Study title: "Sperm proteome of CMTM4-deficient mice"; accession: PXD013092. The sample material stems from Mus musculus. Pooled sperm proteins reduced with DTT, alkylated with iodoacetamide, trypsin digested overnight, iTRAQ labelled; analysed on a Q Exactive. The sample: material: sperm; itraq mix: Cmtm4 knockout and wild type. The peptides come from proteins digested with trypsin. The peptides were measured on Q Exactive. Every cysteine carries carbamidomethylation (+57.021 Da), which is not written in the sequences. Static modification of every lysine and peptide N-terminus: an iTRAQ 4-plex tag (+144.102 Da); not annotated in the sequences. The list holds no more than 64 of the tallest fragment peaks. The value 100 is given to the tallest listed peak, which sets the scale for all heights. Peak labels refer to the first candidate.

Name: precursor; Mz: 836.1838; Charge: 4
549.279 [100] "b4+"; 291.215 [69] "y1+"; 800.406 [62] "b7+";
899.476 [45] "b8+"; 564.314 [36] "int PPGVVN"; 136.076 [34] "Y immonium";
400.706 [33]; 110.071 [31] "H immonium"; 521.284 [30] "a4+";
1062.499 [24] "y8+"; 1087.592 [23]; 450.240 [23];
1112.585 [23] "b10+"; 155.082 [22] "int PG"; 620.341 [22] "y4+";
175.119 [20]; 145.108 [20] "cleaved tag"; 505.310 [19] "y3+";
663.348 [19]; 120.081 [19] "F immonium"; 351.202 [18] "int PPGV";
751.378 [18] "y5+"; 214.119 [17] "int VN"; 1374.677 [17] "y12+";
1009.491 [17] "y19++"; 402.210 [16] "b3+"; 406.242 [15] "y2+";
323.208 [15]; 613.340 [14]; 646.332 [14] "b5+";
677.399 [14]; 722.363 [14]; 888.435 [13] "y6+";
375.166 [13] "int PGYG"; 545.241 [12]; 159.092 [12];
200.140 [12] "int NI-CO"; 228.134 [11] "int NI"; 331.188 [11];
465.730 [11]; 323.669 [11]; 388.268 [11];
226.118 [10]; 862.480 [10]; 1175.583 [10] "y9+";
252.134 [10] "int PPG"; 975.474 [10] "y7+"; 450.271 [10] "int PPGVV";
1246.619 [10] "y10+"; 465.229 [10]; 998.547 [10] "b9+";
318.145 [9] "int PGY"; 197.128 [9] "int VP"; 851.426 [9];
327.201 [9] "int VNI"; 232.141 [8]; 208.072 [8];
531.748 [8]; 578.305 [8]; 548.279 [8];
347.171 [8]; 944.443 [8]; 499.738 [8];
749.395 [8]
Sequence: EAGFPPGVVNIVPGYGPTAGAAISSHMDVDK, 0.99
Modifications: only the fixed ones | Precursor error: +1.7 ppm | Intensity explained: 70% | Bonds covered: 19 of 30 | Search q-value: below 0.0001 | Source protein: Aldehyde dehydrogenase 1A1 (Aldh1a1, P24549) | Position in protein: 211-241 | Organism: Mus musculus | Order not fixed by the main ion series: E1-G3, P6-G7, I11-V12, P13-A19, G20-A21